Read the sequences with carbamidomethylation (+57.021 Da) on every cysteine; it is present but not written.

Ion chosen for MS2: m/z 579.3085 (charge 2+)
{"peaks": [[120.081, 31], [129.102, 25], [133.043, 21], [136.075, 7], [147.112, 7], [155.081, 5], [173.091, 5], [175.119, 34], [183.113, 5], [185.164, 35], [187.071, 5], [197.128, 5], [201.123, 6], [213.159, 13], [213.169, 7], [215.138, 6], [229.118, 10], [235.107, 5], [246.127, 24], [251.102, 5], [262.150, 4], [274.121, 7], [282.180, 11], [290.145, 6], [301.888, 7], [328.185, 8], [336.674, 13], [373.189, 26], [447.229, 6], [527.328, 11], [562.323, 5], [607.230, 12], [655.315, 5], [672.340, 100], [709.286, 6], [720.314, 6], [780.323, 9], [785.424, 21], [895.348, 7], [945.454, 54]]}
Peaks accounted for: y1 +R at 175.12; y2 +S at 262.15; y4 +QG at 447.23; y6 +PQ at 672.34; y6^2+ at 336.67; y7 +L at 785.42; y8 +C at 945.45; b2 +LV at 213.16; b3 +C at 373.19; y6-NH3 at 655.32; a2 at 185.16; int CL-CO at 246.13; int CL at 274.12; immonium C(cam) at 133.04
Leading candidate: LVCLPQQGSR, 0.99
Elemental formula: C48H84N16O15S
Mass error: +0.1 ppm
Explained intensity: 62%
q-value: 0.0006
Protein match: Transmembrane protease serine 9 (TMPRSS9, A0A2B4SA38)
Neutral mass: 1156.602 Da
Order not shown by the fragments: L1-V2, P5-Q6, Q7-G8

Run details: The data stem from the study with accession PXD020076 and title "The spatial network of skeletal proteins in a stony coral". Derived from Stylophora pistillata. Bleached skeletal powder cross-linked with BS3 (5 or 10 mM), decalcified in 0.5 M EDTA into soluble and insoluble fractions, SDS-PAGE stacked, in-gel trypsin digestion; C18 reversed-phase LC-MS/MS on Q Exactive HF, cross-link search. Conditions of this sample: material: skeleton (cleaned skeletal powder); treatment: BS3 cross-linking; extract: EDTA-insoluble skeletal organic matrix. enzyme=trypsin. The measurements were made on Q Exactive HF.